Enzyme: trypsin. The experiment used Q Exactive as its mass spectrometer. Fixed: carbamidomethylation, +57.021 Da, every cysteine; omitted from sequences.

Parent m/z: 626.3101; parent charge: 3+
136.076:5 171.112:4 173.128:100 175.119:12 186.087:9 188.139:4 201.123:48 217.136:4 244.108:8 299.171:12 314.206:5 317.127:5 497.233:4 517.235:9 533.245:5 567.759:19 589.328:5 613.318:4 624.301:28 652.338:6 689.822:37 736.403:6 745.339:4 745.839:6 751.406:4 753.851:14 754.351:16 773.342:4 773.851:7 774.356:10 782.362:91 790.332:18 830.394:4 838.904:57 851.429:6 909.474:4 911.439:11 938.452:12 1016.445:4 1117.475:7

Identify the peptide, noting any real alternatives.
SLLGQMLTSRPCPTCR, almost certain

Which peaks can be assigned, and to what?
{"a2": 173.128, "y13²⁺": 782.362, "y14²⁺": 838.904, "b2": 201.123, "y11²⁺": 689.822, "y10²⁺": 624.301, "y9²⁺": 567.759, "y6": 790.332, "y12²⁺ isotope": 754.351, "y12²⁺": 753.851, "y1": 175.119, "internal LGQ": 299.171, "y13-NH3²⁺ isotope": 774.356, "internal GQ": 186.087, "y8²⁺": 517.235, "y13-NH3²⁺": 773.851, "y9-NH3": 1117.475, "y12-NH3²⁺ isotope": 745.839, "b3": 314.206, "y4": 533.245, "internal GQM": 317.127, "y8-NH3": 1016.445, "y12-NH3²⁺": 745.339, "internal LG": 171.112, "y14-NH3²⁺": 830.394}

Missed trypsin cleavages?
No missed sites.

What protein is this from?
Chaperone protein DnaJ 2 (dnaJ2, P9WNV7), residues 177 to 192.

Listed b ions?
b2 and b3.